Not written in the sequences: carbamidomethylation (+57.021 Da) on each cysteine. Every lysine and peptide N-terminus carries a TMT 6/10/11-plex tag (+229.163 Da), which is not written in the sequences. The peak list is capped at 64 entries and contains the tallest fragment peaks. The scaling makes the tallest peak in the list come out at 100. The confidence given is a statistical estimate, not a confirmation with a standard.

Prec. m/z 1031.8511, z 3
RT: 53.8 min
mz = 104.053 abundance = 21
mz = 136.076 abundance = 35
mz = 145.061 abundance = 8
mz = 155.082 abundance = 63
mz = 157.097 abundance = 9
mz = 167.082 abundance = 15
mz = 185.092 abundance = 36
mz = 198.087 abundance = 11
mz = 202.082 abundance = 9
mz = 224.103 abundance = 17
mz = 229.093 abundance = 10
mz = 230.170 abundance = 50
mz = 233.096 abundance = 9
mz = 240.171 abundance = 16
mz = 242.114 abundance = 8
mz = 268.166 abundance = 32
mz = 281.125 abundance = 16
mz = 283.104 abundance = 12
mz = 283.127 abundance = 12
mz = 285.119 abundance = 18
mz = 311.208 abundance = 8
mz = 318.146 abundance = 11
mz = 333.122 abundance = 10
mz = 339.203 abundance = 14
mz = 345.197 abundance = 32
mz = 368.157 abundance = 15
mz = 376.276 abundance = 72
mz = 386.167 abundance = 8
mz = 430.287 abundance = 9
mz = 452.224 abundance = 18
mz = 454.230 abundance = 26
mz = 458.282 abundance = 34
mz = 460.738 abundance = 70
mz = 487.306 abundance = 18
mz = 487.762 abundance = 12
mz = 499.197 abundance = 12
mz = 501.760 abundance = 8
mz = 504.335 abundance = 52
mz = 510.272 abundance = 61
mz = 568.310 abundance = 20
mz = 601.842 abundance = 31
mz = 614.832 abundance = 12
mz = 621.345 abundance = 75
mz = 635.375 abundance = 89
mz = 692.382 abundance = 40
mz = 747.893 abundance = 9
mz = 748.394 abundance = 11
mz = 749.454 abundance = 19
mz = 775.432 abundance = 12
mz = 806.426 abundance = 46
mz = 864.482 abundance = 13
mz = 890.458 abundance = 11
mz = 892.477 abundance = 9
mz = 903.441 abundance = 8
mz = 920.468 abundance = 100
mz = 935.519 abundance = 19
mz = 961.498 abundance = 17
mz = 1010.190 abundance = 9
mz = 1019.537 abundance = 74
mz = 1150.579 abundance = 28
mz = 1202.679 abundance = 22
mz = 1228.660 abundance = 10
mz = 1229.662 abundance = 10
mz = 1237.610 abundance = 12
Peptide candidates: {"DLYANNVMSGGTTMYPGIADRMQK via the M+2 peak": "90%", "DLYANNVMSGGTTMYPGIADRMQ(+0.98)K via the M+1 peak": "5%"}
Modifications: only the fixed ones; Explained intensity: 63%; Backbone bonds with an ion: 12 of 23; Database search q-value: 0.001; From protein: Actin, alpha skeletal muscle (Acta1, P68134); Position in protein: 294-317
Identified fragments, taking the likeliest candidate: Imm-M (104.05), Imm-Y (136.08), internal SG (145.06), internal PG (155.08), internal SGG (202.08), internal NN (229.09), cleaved tag (230.17), internal TM (233.10), internal PGI (268.17), internal YPG (318.15), internal MSGG (333.12), internal PGIA (339.20), b1 (345.20), y1 (376.28), a2 (430.29), internal PGIAD (454.23), b2 (458.28), y2-NH3 (487.31), y2 (504.34), b3 (621.35), y3 (635.38), b4 (692.38), b5 (806.43), y14-H2O(2+) (890.46), a6 (892.48), b6-NH3 (903.44), b6 (920.47), b7 (1019.54), b8 (1150.58), b9 (1237.61)

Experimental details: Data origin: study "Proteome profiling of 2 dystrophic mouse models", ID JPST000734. The sample was taken from Mus musculus. Conditions of this sample: strain: C57BL/6 background; material: tibialis anterior muscle; health: mixed: healthy and Duchenne muscular dystrophy models; time: 80 weeks of age; multiplexed genotypes: wild type, mdx, mdx52 (3 mice each); fraction: IEF fraction 22. Protease: trypsin. The peptide ions were fragmented by HCD; the mass spectrometer was Q Exactive.